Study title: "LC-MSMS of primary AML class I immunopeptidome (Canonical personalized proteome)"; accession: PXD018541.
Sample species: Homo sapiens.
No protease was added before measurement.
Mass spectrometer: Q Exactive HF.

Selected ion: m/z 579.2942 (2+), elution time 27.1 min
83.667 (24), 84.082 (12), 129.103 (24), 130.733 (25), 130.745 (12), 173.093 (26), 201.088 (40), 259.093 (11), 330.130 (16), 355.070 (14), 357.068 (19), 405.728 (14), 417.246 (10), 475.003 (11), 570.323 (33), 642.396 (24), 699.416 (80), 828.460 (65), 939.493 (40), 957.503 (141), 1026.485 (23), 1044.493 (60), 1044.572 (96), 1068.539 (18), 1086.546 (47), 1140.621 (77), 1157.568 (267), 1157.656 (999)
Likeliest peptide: AEEEGPKREL
P(correct): 99%
Alternatives: nothing close
Chemical formula: C48H80N14O19
Calculated mass: 1156.5724 Da
Precursor error: +1.2 ppm
Bonds covered: 7 of 9
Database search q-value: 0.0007
Source protein: Ribosome quality control complex subunit TCF25 (TCF25, Q9BQ70)
Protein positions: 34-43
Protein's organism: Homo sapiens
Observed mass: 1156.574 Da
Assignments: 84.082 = immonium K-NH3; 173.093 = a2; 201.088 = b2; 330.130 = b3; 405.728 = y7-H2O²⁺; 417.246 = y3; 642.396 = y5; 699.416 = y6; 828.460 = y7; 939.493 = y8-H2O; 957.503 = y8; 1026.485 = b9; 1068.539 = y9-H2O; 1086.546 = y9